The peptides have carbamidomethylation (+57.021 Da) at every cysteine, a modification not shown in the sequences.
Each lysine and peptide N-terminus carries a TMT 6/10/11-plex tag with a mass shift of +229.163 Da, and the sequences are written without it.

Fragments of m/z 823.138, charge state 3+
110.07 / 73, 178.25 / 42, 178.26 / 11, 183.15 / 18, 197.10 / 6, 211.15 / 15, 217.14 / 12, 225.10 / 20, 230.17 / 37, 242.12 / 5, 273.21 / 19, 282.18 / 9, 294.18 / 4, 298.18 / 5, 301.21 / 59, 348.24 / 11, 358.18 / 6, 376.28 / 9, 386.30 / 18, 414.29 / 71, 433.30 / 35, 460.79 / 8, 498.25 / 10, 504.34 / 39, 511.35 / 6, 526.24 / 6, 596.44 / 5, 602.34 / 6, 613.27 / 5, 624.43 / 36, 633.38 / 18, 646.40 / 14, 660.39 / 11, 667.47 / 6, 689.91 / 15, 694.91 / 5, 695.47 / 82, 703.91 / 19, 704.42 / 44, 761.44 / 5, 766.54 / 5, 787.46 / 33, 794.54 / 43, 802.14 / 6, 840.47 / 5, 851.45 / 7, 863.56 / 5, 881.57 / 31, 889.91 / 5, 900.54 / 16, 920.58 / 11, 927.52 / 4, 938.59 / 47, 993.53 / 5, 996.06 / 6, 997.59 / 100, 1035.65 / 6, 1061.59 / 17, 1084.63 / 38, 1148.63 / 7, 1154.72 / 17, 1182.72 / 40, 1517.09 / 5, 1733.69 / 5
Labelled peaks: 110.07 H immonium, 183.15 LP-CO internal, 197.10 HS-CO internal, 211.15 LP internal, 225.10 HS internal, 230.17 cleaved tag, 242.12 SGP internal, 273.21 a1, 282.18 PLA internal, 298.18 SPL internal, 301.21 b1, 358.18 PLM[Oxidation] internal, 376.28 y1, 386.30 a2, 414.29 b2, 433.30 y2, 504.34 y3, 511.35 b3, 596.44 a4, 624.43 b4, 633.38 y4, 660.39 b11 2+, 667.47 a5, 694.91 b12-H2O 2+, 695.47 b5, 703.91 b12 2+, 704.42 y5, 766.54 a6, 787.46 y6-CH4SO, 794.54 b6, 851.45 y6, 863.56 b7-H2O, 881.57 b7, 900.54 y7-CH4SO, 920.58 b8-H2O, 938.59 b8, 997.59 y8-CH4SO, 1035.65 b9, 1061.59 y8, 1084.63 y9-CH4SO, 1148.63 y9, 1154.72 a10, 1182.72 b10
Sequences that fit:
- ALPLAVSGPFHSPLM[Oxidation]AEAGK (confidence 0.99)
Elemental formula: C107[13C]8H185N25[15N]2O30S
Matched intensity: 85%
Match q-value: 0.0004
Source protein: Malonyl CoA-acyl carrier protein transacylase (Dhaf_3818, B8FRS4)
Protein's organism: Desulfitobacterium hafniense
Observed mass: 2466.392 Da

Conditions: The sample is from Desulfitobacterium hafniense DCB-2. Sample conditions: strain: DCB-2; material: cells; extract: OFF-Gel peptide fraction; fraction: 09. Proteins were subjected to digestion with trypsin. Spectra from Orbitrap Fusion Lumos, fragmentation method HCD.